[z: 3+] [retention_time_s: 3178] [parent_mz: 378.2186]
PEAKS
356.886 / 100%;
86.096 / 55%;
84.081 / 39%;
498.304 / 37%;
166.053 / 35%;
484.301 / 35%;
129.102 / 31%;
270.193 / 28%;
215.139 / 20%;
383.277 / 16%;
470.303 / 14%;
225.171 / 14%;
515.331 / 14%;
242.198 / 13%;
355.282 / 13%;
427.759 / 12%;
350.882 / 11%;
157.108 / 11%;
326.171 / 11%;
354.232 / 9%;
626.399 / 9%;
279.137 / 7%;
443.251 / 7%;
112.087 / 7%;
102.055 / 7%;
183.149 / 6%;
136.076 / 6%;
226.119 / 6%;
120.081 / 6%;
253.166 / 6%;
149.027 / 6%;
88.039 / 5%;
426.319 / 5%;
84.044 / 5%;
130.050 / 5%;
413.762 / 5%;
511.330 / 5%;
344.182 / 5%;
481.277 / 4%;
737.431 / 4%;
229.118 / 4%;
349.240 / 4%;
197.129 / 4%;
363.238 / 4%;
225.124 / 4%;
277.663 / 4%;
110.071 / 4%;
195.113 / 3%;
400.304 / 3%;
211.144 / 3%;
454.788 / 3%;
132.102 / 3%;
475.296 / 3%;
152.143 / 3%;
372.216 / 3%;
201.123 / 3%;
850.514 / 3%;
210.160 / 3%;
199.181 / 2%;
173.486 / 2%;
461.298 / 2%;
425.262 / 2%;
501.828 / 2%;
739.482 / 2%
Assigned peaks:
y1: 166.05
y2: 279.14
b2: 270.19
b3: 383.28
b4: 498.30
b5: 626.40
b6^2: 363.24
b7^2: 427.76
b8^2: 484.30
y2-CH4SO: 215.14
y3-CH4SO: 344.18
y4-CH4SO: 443.25
b2-NH3: 253.17
b4-NH3: 481.28
b6-H2O^2: 354.23
b8-H2O^2: 475.30
a2: 242.20
a3: 355.28
prec-CH4SO^3: 356.89
prec-H2O^3: 372.22
internal LD-CO: 201.12
internal LD: 229.12
immonium E-H2O: 84.04
immonium K-NH3: 84.08
immonium L/I: 86.10
immonium D: 88.04
immonium E: 102.06
immonium R-NH3: 112.09
Sequence: RLLDKVELM[+15.9949] (confidence 0.99)
Chemical formula: C49H89N13O15S; Error: +1.6 ppm; Explained intensity: 69%; Source protein: Mitochondrial pyruvate carrier 2 (MPC2, O95563); Location: 15-23; Species: Homo sapiens; Residues whose order the peaks leave open: R1-L2

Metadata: The sample material stems from Homo sapiens. Experimental condition: run type: fraction series; strain: SK-N-MC expressing HLA-A*02:01; material: cells; health: Ewing sarcoma; treatment: interferon gamma; dose: 100 IU/mL; time: 24 h; extract: HLA class I peptides (bb7.2 immunoprecipitation); fraction: 3. Digestion protocol: none (no protease). Fragment spectra were generated by HCD and measured on Orbitrap Fusion.